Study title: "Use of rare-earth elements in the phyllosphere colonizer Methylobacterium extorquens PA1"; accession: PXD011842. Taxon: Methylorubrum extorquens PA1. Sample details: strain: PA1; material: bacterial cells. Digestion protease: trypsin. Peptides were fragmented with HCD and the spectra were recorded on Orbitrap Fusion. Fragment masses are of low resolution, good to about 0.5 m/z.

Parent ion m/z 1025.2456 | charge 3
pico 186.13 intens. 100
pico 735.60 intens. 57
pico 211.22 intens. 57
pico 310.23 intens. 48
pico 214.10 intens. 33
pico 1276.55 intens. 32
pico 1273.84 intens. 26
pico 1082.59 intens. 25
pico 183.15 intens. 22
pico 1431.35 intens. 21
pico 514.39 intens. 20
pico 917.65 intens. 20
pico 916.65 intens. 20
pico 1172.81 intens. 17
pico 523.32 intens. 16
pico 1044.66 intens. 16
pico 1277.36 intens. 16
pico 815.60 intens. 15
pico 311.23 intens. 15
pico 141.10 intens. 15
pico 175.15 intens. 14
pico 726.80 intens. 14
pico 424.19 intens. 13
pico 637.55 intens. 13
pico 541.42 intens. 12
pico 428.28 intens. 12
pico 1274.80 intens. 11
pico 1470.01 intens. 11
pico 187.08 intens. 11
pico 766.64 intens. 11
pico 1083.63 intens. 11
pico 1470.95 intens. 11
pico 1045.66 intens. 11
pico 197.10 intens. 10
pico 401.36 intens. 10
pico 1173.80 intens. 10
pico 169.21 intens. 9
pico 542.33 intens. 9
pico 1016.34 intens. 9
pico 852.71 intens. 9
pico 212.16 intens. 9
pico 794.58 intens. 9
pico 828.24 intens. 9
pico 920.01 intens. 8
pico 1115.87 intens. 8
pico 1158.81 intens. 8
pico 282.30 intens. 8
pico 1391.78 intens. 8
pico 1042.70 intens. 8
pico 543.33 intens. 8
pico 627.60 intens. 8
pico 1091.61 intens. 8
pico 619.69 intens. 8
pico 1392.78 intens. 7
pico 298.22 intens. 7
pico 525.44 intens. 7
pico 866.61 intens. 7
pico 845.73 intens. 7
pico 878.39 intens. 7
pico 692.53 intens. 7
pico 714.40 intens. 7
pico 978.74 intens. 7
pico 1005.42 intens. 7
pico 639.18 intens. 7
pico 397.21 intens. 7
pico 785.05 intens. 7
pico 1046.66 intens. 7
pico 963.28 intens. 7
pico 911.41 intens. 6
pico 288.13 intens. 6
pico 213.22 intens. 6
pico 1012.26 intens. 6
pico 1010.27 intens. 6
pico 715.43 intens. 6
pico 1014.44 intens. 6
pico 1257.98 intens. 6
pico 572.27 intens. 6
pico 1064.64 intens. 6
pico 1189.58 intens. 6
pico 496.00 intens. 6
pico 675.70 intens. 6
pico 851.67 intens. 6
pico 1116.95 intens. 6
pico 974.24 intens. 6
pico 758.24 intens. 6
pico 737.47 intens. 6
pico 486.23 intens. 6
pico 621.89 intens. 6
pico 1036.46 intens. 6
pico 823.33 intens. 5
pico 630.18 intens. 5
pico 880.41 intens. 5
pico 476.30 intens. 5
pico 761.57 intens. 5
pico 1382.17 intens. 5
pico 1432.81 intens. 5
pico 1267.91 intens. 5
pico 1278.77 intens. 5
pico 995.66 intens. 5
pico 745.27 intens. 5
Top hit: [Carbamidomethyl]-GVPLVPSDKLPIDTDPVTGAQTTSILLLR 0.75
Observed mass: 3072.715 Da
Annotation:
186.13	a2
735.60	y14²⁺
214.10	b2
1276.55	y24²⁺
1273.84	b12 or y12
514.39	y4
916.65	y8
1172.81	y11
523.32	b5
1044.66	y9
815.60	y7
175.15	y1
424.19	b4
637.55	b12²⁺ or y12²⁺
1470.01	y14
1470.95	y14 13C
401.36	y3
1173.80	y11 13C
627.60	y5
288.13	y2
851.67	b16²⁺